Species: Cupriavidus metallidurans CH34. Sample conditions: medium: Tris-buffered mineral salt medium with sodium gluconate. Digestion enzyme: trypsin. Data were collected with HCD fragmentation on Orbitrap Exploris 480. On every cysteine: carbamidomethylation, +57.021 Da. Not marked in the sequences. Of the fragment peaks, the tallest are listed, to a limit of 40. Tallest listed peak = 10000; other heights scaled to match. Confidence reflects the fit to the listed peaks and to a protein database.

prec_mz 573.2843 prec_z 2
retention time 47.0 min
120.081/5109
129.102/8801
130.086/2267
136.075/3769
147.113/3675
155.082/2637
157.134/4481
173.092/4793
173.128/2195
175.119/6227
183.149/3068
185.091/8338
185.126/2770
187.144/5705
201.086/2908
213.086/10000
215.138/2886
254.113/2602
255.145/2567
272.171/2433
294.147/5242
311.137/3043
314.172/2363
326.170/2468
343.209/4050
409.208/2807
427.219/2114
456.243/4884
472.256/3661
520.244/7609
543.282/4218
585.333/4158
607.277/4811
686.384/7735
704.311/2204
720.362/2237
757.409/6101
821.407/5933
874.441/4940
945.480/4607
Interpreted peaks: y1 +R = 175.119, y2 +P = 272.171, y3 +A = 343.209, y4 +E = 472.256, y5 +L = 585.333, y6 +T = 686.384, y7^2+ +M = 409.208, y8 +G = 874.441, y9 +A = 945.480, b2 +EA = 201.086, y2-17 = 255.145, b3-18 = 254.113, b4-18 = 311.137, a2 = 173.092, internal LEA = 314.172
Likeliest peptide: EAAGMTLEAPR (prob. 0.99)
Chemical formula: C47H80N14O17S
Calculated monoisotopic mass: 1144.5547 Da
Matched intensity: 34%
Backbone bonds with an ion: 9 of 10
Source protein: Phosphoglycerate mutase 2 protein (gpmB, Q1LRC0)
Position in protein: 171-181